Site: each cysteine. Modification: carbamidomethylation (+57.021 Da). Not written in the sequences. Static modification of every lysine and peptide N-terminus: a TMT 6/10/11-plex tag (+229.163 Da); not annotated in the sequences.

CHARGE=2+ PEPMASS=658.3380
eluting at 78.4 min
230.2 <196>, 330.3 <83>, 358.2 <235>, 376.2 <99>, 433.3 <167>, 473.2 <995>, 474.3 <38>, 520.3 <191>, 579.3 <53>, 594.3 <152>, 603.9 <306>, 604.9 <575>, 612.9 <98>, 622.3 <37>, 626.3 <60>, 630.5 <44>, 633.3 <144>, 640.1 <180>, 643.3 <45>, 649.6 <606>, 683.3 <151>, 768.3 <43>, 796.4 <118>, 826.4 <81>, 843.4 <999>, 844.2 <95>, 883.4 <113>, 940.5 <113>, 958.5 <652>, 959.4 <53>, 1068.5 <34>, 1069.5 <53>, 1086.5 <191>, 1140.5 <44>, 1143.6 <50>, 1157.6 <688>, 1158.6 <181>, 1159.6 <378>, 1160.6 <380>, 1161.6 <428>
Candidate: QDCYSGK, 0.99
Calculated monoisotopic mass: 1314.6644 Da; Precursor error: -2.2 ppm; Matched intensity: 53%; Backbone bonds with an ion: 6 of 6; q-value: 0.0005; Neutral mass: 1314.661 Da; Cleavage: one end was not made by the enzyme; Stretches of unproven order: none
What each peak is:
y1	376.2
y2	433.3
y3	520.3
y4	683.3
y5	843.4
y6	958.5
b1	358.2
b2	473.2
b3	633.3
b4	796.4
b5	883.4
y5-NH3	826.4
a1	330.3
a4	768.3
b6 or y6-H2O	940.5
parent-H2O++	649.6
b2 isotope	474.3
y6 isotope	959.4

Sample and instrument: Sampled organism(s): Rattus norvegicus. Conditions of this sample: strain: Han Wistar (RjHan:WI); time: 12 weeks on diet; diet: CDAA and CSAA animals mixed in one TMT plex. The digesting enzyme was trypsin. Measured on Orbitrap Fusion Lumos (CID). MS2 resolution: low (0.5 m/z tolerance).